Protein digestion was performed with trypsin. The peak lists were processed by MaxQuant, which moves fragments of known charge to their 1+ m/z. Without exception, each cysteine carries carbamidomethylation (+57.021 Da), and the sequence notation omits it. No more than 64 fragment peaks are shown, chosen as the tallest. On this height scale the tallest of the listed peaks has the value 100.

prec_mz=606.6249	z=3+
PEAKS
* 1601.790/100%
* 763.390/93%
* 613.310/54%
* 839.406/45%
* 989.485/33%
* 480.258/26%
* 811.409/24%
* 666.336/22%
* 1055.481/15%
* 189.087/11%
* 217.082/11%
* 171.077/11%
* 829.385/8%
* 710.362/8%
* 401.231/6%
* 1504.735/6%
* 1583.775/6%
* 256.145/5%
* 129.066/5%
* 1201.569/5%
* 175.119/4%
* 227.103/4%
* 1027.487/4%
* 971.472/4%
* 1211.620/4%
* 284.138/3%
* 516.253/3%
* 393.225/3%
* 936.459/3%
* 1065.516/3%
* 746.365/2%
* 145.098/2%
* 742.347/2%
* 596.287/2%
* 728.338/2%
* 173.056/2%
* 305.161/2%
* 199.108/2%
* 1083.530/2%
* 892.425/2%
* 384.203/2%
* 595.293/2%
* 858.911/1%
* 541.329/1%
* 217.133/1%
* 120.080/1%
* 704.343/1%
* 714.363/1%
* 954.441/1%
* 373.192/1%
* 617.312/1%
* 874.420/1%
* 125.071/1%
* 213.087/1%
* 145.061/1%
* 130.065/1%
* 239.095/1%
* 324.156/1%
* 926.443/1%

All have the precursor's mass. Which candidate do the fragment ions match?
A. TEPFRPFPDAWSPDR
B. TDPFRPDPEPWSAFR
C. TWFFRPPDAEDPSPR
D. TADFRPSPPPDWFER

Option: B; peptide: TDPFRPDPEPWSAFR.

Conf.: 0.99
Fragment assignments:
120.08 → imm. F
175.12 → y1
189.09 → a2
199.11 → int PE-CO
213.09 → int DP
217.08 → b2
227.10 → int PE
256.15 → int PW-CO
284.14 → int PW
305.16 → y2-NH3
324.16 → int PEP
373.19 → y6-H2O²⁺
393.23 → y3
401.23 → int PFR
480.26 → y4
613.31 → int PFRPD
617.31 → b5
666.34 → y5
710.36 → int PFRPDP
714.36 → b6
746.37 → y6-NH3
763.39 → y6
829.39 → b7
858.91 → y14²⁺
874.42 → y7-H2O
892.43 → y7
926.44 → b8
971.47 → y8-H2O
989.49 → y8
1027.49 → a9
1055.48 → b9
1201.57 → y10
1504.74 → y12
1583.78 → y13-H2O
1601.79 → y13